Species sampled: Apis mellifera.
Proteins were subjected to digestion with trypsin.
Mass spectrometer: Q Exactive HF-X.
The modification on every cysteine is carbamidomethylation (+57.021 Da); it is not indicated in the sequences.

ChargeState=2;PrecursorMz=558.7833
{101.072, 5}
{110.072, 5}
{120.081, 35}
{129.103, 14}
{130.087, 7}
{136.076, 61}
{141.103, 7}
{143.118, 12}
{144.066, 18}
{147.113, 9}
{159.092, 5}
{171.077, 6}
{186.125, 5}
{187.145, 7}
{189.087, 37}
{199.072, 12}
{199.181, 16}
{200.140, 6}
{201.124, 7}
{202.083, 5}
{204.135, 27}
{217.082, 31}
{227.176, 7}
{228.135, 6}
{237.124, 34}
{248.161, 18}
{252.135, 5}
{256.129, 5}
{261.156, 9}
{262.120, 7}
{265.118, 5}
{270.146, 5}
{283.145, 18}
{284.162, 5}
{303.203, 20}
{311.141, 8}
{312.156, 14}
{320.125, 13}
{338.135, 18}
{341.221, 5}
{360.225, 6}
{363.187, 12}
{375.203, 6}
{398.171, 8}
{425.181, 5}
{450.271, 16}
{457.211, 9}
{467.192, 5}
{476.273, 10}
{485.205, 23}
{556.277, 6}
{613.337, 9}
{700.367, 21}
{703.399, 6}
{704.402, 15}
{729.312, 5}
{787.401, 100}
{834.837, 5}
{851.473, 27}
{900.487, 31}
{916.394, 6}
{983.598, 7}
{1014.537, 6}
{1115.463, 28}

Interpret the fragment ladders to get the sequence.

Precursor m/z = 558.7833, charge = 2+, neutral mass = 1115.552 Da.

Take water plus a proton (19.018) as the start and read the y series from the C-terminus:
y1 147.113: +128.095 = K
y2 204.135: +57.022 = G
y3 303.203: +99.068 = V
y4 450.271: +147.068 = F
y5 613.337: +163.066 = Y
y6 700.367: +87.030 = S
y7 787.401: +87.034 = S
y8 900.487: +113.086 = L/I
From: last y ion; to: whole peptide (MH+); difference: 216.07 = a mass that would fit D + T, or E + S

Result: <216.07>LSSYFVGK, incomplete where a mass is shown. I and L are not distinguished.

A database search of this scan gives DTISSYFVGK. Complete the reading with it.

DT weighs 216.075, for the gap of 216.07.
Total: 1115.550 Da calculated, 1115.552 Da from the precursor.

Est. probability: 99%
Peak identities: 120.081 [imm(F)] | 129.103 [y1-H2O] | 130.087 [y1-NH3] | 136.076 [imm(Y)] | 147.113 [y1] | 186.125 [y2-H2O] | 189.087 [a2] | 199.072 [b2-H2O] | 201.124 [internal IS] | 204.135 [y2] | 217.082 [b2] | 283.145 [internal YF-CO] | 303.203 [y3] | 311.141 [internal YF] | 312.156 [b3-H2O] | 320.125 [internal SSY-H2O] | 338.135 [internal SSY] | 398.171 [internal SYF] | 450.271 [y4] | 485.205 [internal SSYF] | 613.337 [y5] | 700.367 [y6] | 787.401 [y7] | 900.487 [y8]